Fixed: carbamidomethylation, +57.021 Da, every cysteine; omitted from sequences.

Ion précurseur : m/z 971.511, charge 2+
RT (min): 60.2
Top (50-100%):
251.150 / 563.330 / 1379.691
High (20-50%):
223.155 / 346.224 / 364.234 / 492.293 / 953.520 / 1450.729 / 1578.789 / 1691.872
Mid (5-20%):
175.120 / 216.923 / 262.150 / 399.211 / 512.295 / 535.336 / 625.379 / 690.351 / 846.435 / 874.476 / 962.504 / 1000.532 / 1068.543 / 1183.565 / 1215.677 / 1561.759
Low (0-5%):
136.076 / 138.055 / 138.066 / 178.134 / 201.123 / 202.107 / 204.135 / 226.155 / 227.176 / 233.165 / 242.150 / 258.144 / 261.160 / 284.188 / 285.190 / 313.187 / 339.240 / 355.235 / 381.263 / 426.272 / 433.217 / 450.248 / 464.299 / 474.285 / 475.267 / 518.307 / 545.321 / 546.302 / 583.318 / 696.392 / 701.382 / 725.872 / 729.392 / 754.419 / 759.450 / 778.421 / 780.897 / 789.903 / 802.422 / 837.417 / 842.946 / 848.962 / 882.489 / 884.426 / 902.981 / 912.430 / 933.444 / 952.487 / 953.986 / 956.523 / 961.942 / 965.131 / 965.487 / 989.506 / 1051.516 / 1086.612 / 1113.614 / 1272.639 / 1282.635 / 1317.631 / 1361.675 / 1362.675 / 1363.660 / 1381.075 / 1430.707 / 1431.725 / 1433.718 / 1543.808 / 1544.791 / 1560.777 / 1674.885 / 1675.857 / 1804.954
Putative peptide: HLLQAPVDDAQEILHSR (confidence 0.99)
Formula: C84H136N26O27
Calculated mass: 1941.0068 Da
Intensity explained: 85%
Protein's organism: Mus musculus
Measured neutral mass: 1941.007 Da
Order not fixed by the main ion series: none
Peak assignments:
1379.69	y12
251.15	b2
563.33	b5
1691.87	y15
223.16	a2
1450.73	y13
346.22	b3-H2O
492.29	b4
953.52	y8
364.23	b3
1578.79	y14
1068.54	y9
535.34	a5
962.50	precursor-H2O^2
1561.76	y14-NH3
399.21	y3
512.30	y4
1183.57	y10
690.35	y12^2
846.44	y15^2
874.48	b8
625.38	y5
175.12	y1
262.15	y2
1804.95	y16
464.30	a4
725.87	y13^2
989.51	b9
1282.64	y11
1560.78	y14-H2O
242.15	int LQ
902.98	y16^2
1362.68	y12-NH3
754.42	y6
1317.63	b12
355.24	int LLQ
759.45	b7
426.27	int LLQA
313.19	int LQA
545.32	b5-H2O
1433.72	y13-NH3
882.49	y7
780.90	y14-H2O^2
1543.81	b14
1361.68	y12-H2O
789.90	y14^2
1051.52	y9-NH3
475.27	b4-NH3
227.18	int LL
546.30	b5-NH3
474.29	b4-H2O

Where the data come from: The sample was taken from Mus musculus. Sample conditions: strain: C57BL/6; material: jejunum enterocytes. The protein sample was treated with trypsin for digestion. Fragmented using HCD.